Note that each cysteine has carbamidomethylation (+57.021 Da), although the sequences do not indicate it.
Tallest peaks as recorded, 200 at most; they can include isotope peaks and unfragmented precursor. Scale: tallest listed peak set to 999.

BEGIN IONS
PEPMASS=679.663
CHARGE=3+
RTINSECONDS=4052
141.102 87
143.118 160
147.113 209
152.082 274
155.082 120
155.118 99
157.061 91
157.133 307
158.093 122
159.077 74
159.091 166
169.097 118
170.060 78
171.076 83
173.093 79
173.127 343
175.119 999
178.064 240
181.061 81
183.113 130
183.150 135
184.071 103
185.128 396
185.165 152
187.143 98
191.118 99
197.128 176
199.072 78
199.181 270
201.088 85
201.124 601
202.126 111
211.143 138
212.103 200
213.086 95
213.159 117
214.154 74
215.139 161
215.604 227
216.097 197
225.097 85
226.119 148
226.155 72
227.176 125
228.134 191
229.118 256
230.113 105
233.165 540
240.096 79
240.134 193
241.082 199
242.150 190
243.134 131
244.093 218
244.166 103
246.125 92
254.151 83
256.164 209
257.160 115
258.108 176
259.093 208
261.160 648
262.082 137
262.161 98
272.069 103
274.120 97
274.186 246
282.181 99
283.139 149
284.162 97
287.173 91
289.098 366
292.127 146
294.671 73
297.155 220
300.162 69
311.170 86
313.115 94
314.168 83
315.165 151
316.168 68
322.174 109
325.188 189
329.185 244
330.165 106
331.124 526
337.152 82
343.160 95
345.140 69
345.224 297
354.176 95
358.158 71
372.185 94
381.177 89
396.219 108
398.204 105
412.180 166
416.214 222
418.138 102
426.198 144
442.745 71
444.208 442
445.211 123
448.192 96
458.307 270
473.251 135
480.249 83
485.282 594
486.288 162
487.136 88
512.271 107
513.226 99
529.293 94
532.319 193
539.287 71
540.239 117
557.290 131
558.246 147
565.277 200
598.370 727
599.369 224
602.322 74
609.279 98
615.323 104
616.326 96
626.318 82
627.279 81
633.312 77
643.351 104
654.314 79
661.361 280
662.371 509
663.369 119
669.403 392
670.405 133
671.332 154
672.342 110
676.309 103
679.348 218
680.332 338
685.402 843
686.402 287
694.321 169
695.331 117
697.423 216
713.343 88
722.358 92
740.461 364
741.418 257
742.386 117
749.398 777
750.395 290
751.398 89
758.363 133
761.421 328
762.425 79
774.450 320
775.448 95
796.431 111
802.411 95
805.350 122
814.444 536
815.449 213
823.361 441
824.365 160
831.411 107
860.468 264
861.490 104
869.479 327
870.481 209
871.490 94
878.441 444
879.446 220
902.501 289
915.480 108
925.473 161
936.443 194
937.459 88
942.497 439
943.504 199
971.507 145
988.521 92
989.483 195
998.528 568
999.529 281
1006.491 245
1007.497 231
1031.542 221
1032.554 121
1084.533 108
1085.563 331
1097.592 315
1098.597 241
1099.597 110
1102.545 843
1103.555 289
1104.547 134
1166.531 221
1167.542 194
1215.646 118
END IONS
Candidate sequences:
1. ISGADINSICQESGM[Oxidation]LAVR | high
Mods: oxidation on M15
Elemental formula: C82H141N25O31S2
Monoisotopic mass: 2035.9667 Da
Explained intensity: 36%
Protein's organism: Homo sapiens
Residues the ladder does not order: I1-S2, G3-A4, G14-M15
Peak identities:
| m/z | ion |
|---|---|
| 175.119 | y1 |
| 685.402 | y7-CH4SO |
| 749.398 | y7 |
| 598.370 | y6-CH4SO |
| 201.124 | b2 |
| 814.444 | y8-CH4SO |
| 331.124 | int. SGAD |
| 662.371 | y6 |
| 878.441 | y8 |
| 444.208 | b5 |
| 942.497 | y9-CH4SO |
| 173.127 | a2 |
| 345.224 | y3 |
| 750.395 | y7 iso1 |
| 686.402 | y7-CH4SO iso1 |
| 458.307 | y4 |
| 274.186 | y2 |
| 1006.491 | y9 |
| 329.185 | b4 |
| 1007.497 | y9 iso1 |
| 599.369 | y6-CH4SO iso1 |
| 416.214 | a5 |
| 1166.531 | y10 |
| 297.155 | int. INS-H2O |
| 879.446 | y8 iso1 |
| 244.093 | int. GAD |
| 815.449 | y8-CH4SO iso1 |
| 943.504 | y9-CH4SO iso1 |
| 216.097 | int. SGA |
| 989.483 | y9-NH3 |
| 1167.542 | y10 iso1 |
| 240.134 | b3-H2O |
| 671.332 | b7 |
| 315.165 | int. INS |
| 426.198 | b5-H2O |
| 758.363 | b8 |
| 557.290 | b6 |
| 183.113 | b2-H2O |
| 445.211 | b5 iso1 |
| 158.093 | y1-NH3 |
| 663.369 | y6 iso1 |
| 257.160 | y2-NH3 |
| 202.126 | b2 iso1 |
| 418.138 | int. CQE |
| 343.160 | int. DIN |
| 529.293 | a6 |
| 751.398 | y7 iso2 |
| 311.170 | b4-H2O |
| 654.314 | b7-NH3 |
| 539.287 | b6-H2O |
| 345.140 | int. QES |
| 316.168 | int. INS iso1 |

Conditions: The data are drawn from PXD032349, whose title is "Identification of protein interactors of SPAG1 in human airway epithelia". The sample under study is from Homo sapiens. Proteins were cut into peptides with trypsin. For these measurements the instrument was Q Exactive HF and fragmentation was done by HCD.